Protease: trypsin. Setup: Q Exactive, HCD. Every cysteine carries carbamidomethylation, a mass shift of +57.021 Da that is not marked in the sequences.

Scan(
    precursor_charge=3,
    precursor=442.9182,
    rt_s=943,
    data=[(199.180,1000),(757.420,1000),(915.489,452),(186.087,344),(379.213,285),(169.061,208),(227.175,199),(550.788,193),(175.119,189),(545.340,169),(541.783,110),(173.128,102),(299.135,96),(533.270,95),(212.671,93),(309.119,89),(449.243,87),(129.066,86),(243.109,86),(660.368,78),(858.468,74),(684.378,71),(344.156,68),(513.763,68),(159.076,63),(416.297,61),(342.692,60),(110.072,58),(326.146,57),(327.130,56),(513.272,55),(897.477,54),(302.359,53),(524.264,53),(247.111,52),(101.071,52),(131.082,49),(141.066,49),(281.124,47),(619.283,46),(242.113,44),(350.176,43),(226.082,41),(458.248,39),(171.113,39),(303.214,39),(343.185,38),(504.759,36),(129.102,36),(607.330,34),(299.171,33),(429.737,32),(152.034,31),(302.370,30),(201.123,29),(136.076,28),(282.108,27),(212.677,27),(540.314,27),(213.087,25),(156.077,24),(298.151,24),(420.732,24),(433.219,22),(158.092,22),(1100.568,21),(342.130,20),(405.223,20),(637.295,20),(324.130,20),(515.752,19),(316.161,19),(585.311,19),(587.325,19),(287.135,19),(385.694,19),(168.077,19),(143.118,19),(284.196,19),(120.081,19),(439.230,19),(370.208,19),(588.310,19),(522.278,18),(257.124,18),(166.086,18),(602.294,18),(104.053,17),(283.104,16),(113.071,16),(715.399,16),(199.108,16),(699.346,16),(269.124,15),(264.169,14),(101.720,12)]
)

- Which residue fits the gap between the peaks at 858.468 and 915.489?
  The observed gap, 57.021, agrees with the residue mass of glycine (G), 57.021.

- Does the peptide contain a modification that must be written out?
  No, none.

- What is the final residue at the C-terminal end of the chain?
  R = arginine.

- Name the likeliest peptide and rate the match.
  IIGQGTPDELKR, probability 99%

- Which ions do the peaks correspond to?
  199.180 a2
757.420 y6
915.489 y8
186.087 int(GQ)
379.213 y6++
227.175 b2
550.788 y10++
175.119 y1
545.340 y4
541.783 y10-H2O++
449.243 y8-H2O++
243.109 int(GQG)
660.368 y5
858.468 y7
344.156 int(GQGT)
513.763 y9-NH3++
159.076 int(GT)
416.297 y3
513.272 y9-H2O++
897.477 y8-H2O
101.071 Imm-Q
131.082 int(GT-CO)
141.066 int(GT-H2O)
458.248 y8++
171.113 int(IG)
303.214 y2
607.330 y11++
299.171 int(IGQ)
429.737 y7++
213.087 int(PD)
420.732 y7-H2O++
158.092 y1-NH3
1100.568 y10
342.130 int(PDE)
405.223 y11+++
287.135 int(QGT)
143.118 int(IG-CO)
284.196 b3
370.208 y6-H2O++
522.278 y9++
199.108 int(TP)
269.124 int(QGT-H2O)
264.169 y4-H2O++